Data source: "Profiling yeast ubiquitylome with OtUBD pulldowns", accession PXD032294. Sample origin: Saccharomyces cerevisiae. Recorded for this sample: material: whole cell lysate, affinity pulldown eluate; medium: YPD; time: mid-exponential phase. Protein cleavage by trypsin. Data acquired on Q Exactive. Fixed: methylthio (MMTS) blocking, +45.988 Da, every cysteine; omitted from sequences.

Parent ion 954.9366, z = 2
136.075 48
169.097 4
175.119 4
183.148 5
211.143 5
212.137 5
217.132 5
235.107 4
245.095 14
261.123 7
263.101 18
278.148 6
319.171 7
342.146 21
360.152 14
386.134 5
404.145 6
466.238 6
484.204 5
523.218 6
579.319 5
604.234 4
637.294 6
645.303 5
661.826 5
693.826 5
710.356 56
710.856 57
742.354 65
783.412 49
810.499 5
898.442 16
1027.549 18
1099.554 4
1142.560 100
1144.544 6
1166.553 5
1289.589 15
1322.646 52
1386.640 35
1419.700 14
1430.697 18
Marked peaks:
Y immonium 136.075
y1 175.119
a2 235.107
b2-18 245.095
internal YP 261.123
b2 263.101
y3 319.171
internal PPM[+15.9949] 342.146
internal PFD 360.152
y4 466.238
b4 523.218
y5 579.319
y11(2+) 645.303
y12-64(2+) 661.826
y12(2+) 693.826
y13-64(2+) 710.356
y13-64(2+) M+1 710.856
y13(2+) 742.354
y7 783.412
y8 898.442
y10 1142.560
y11 1289.589
y12-64 1322.646
y12 1386.640
y13-64 1419.700
Peptide candidates:
#1 FDYPPM[+15.9949]PFDGFLFGSR	0.99
Formula: C92H121N19O24S
Calculated monoisotopic mass: 1907.8553 Da
Error: +1.8 ppm
Matched intensity: 85%
Bond coverage: 11 of 15
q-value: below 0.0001
Source protein: Fatty acid synthase subunit beta (FAS1, P07149)
Stretches of unproven order: F1-D2, P7-F8, G10-F11, G14-S15